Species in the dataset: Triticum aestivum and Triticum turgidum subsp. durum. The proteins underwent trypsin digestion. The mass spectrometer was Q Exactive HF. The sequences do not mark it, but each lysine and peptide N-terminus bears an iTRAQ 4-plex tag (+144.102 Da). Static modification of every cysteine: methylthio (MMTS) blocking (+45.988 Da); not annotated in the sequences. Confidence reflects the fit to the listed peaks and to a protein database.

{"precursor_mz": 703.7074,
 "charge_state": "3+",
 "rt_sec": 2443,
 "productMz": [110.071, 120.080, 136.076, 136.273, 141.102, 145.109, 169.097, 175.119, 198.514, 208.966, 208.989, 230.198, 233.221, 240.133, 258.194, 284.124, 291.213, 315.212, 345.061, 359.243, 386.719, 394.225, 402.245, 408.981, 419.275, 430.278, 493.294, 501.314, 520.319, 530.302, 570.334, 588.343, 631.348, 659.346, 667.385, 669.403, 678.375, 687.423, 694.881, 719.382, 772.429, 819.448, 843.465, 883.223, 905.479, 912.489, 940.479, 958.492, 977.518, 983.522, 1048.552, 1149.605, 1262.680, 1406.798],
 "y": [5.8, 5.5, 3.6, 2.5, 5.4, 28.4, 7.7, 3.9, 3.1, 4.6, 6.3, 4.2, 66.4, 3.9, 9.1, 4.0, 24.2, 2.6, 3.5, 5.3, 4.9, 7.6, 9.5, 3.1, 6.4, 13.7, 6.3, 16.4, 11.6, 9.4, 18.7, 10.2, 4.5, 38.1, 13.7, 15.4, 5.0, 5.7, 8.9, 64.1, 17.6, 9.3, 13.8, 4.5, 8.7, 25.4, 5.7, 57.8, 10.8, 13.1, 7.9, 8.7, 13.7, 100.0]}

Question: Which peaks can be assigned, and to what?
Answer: 291.21 -> y1; 419.28 -> y2; 520.32 -> y3; 667.39 -> y4; 912.49 -> y7; 983.52 -> y8; 258.19 -> b1; 315.21 -> b2; 402.25 -> b3; 530.30 -> b4; 659.35 -> b5; 772.43 -> b6; 843.47 -> b7; 958.49 -> b8; 940.48 -> b8-H2O; 230.20 -> a1; 631.35 -> a5; 240.13 -> internal PAA; 284.12 -> internal ADP; 120.08 -> imm(F); 145.11 -> intact tag

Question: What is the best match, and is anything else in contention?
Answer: LGSQELADPAAGSTFTQK
P(correct): 0.99

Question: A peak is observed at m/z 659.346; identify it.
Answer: The ion observed at m/z 659.346 is b5. It represents the first 5 residues (LGSQE), charge 1+.